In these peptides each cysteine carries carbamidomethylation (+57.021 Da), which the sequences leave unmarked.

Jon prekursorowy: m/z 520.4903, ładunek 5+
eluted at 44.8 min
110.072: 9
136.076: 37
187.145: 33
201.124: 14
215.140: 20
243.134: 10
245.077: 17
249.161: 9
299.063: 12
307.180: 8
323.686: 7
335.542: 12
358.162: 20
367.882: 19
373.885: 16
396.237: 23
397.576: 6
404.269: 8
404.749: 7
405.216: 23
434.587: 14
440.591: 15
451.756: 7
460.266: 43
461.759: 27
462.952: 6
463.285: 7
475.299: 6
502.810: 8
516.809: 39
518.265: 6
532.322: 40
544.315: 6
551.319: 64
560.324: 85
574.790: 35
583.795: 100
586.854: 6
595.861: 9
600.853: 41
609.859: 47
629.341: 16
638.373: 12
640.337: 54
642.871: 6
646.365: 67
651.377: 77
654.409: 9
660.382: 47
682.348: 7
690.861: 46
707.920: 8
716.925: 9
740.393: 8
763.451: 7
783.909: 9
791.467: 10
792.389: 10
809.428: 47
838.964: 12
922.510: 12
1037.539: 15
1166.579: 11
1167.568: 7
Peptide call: RGKNVVHQLSVTLEDLYNGATRK
Match confidence: almost certain
Calculated mass: 2597.4038 Da
Mass error: +4.4 ppm
Bond coverage: 14 of 22
Protein's organism: Homo sapiens
Measured neutral mass: 2597.415 Da
Residues whose order the peaks leave open: R1-V6, A20-K23
Peak assignments:
- 110.072: immonium H
- 136.076: immonium Y
- 187.145: TL-CO internal
- 201.124: LS internal
- 215.140: TL internal
- 243.134: LE internal
- 245.077: ED internal
- 307.180: b8(3+)
- 323.686: y6(2+)
- 358.162: LED internal
- 373.885: b10(3+)
- 396.237: b7(2+)
- 405.216: y7(2+)
- 440.591: b12(3+)
- 451.756: b8-NH3(2+)
- 460.266: b8(2+)
- 461.759: y8(2+)
- 475.299: y4
- 516.809: b9(2+)
- 532.322: y5
- 551.319: b10-H2O(2+)
- 560.324: b10(2+)
- 574.790: y10-H2O(2+)
- 583.795: y10(2+)
- 600.853: b11-H2O(2+)
- 609.859: b11(2+)
- 629.341: y6-NH3
- 640.337: y11(2+)
- 646.365: y6
- 651.377: b12-H2O(2+)
- 654.409: b6
- 660.382: b12(2+)
- 682.348: y12-NH3(2+)
- 690.861: y12(2+)
- 707.920: b13-H2O(2+)
- 716.925: b13(2+)
- 740.393: y13(2+)
- 783.909: y14(2+)
- 791.467: b7
- 809.428: y7
- 838.964: b15(2+)
- 922.510: y8
- 1037.539: y9
- 1166.579: y10

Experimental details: The sample was prepared from Homo sapiens. The peptides come from proteins digested with trypsin. Fragmentation = HCD.